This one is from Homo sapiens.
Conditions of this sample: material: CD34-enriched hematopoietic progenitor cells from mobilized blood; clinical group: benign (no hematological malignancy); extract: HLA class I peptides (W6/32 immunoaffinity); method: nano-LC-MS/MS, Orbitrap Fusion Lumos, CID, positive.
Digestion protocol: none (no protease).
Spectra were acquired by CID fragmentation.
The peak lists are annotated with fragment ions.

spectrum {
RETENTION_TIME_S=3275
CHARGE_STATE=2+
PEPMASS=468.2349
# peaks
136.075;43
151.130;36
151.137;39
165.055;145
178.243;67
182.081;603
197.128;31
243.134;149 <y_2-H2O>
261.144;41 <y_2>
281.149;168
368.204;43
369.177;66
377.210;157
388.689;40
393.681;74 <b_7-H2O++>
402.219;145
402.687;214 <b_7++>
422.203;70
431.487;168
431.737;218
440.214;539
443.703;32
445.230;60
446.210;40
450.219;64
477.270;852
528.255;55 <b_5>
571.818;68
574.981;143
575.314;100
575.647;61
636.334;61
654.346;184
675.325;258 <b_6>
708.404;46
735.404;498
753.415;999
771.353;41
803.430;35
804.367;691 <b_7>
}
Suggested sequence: FHATAFEL
How sure: 90%
Chemical formula: C45H62N10O12; Calculated monoisotopic mass: 934.4549 Da; Share of listed intensity explained: 20%; Cleavages seen: 3 of 7; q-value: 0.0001; Measured neutral mass: 934.455 Da